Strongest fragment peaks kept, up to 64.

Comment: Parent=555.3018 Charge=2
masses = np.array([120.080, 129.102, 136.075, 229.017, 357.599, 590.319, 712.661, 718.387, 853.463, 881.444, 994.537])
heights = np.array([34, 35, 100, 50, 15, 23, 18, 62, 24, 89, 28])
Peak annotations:
136.075  imm Y
590.319  b6+
718.387  b7+
881.444  b8+
994.537  b9+
Call: KGLGYAQYLP (fairly confident)
Modifications: none
Chemical formula: C53H80N12O14
Calculated mass: 1108.5917 Da
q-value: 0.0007
Protein: Mitochondrial inner membrane m-AAA protease component AFG3L2 (AFG3L2, Q9Y4W6)
Residues: 601-610
Species: Homo sapiens
Neutral mass: 1108.589 Da
Order not shown by the fragments: K1-A6

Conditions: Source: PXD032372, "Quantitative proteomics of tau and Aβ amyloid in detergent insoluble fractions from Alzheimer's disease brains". Sampled organism(s): Homo sapiens. The sample: material: frontal cortex; clinical group: Alzheimer's disease. Peptides were produced with Lys-N as the protease. Instrument used: Orbitrap Eclipse. Fragmentation used: HCD.